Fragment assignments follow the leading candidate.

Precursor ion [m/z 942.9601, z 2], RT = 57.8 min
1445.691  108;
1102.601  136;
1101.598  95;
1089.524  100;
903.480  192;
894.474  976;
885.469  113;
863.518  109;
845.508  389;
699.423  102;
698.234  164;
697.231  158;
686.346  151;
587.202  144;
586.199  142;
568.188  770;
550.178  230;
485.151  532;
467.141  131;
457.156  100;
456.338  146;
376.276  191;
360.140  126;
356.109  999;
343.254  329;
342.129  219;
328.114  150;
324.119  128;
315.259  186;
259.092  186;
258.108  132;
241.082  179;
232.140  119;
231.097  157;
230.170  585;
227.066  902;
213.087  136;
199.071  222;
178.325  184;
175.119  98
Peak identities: 175.12 [y1+] | 230.17 [whole tag] | 232.14 [y2+] | 315.26 [a1+] | 343.25 [b1+] | 456.34 [b2+] | 686.35 [y6-H3PO4+] | 699.42 [b5+] | 1101.60 [b9+]
What it could be:
- (tmt)-ILGADTSVDLEET(ph)GR - 90%
Chemical formula: C73[13C]4H131N19[15N]O32P
Calculated mass: 1883.9080 Da
Error: -1.3 ppm
Bond coverage: 6 of 14
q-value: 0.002
Source protein: ATP synthase F(1) complex subunit alpha, mitochondrial (Atp5f1a, Q03265)
Residues: 59-73
Residues whose order the peaks leave open: G3-D5, T6-D9, L10-T13

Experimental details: Sample origin: Mus musculus. Sample details: strain: C57BL/6J; material: quadriceps muscle; extract: TiO2 phosphopeptide enrichment (acetyl-lysine flow-through); sex: male; mixed groups: young, aged, aged + Corylin, pooled reference. Protease: trypsin. Instrument = Orbitrap Fusion Lumos.